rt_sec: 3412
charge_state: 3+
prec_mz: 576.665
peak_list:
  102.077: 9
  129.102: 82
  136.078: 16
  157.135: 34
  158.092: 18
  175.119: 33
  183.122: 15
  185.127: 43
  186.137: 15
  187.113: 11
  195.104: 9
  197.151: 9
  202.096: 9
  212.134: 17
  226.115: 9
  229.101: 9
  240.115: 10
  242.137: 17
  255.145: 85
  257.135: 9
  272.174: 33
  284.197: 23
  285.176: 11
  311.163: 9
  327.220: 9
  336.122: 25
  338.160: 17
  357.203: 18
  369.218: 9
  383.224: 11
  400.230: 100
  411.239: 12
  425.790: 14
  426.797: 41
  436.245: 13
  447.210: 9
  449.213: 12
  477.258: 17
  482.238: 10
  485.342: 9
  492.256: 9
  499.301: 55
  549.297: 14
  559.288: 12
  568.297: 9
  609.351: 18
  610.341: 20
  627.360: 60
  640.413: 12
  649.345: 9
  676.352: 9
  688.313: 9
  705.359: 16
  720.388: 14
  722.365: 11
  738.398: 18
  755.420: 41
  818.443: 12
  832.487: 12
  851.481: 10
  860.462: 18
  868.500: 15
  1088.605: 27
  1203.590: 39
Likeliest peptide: IAVLKDGYLQQVGAPR - very high, 99%
Modified residues: none
Formula: C78H130N22O22
Calculated mass: 1726.9730 Da
Matched intensity: 54%
Backbone bonds with an ion: 11 of 15
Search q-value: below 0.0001
Protein match: Trehalose import ATP-binding protein SugC (Cgl2463, Q8NMV1)
Residues: 206-221
Measured neutral mass: 1726.973 Da
Fragment matches: 136.08 imm Y, 157.14 a2, 158.09 y1-NH3, 175.12 y1, 185.13 b2, 255.15 y2-NH3, 272.17 y2, 284.20 b3, 336.12 int(DGY), 400.23 y4, 499.30 y5, 610.34 y6-NH3, 627.36 y6, 640.41 b6, 720.39 b14-NH3++, 738.40 y7-NH3, 755.42 y7, 851.48 y8-NH3, 868.50 y8, 1088.61 y10, 1203.59 y11

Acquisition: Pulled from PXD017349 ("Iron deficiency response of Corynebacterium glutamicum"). This one is from Corynebacterium glutamicum ATCC 13032. Cells disrupted by bead beating; soluble proteins digested in solution with trypsin; ultrafiltered through a 10 kDa filter; nanoLC-MS/MS shotgun (DDA) and SWATH-MS on a TripleTOF 6600. Experimental condition: strain: ATCC 13032; genotype: wild type; material: cells; medium: glucose minimal medium; time: late exponential phase; treatment: regular iron; dose: 36 µM iron. The protease used was trypsin. Instrument of acquisition: TripleTOF 6600.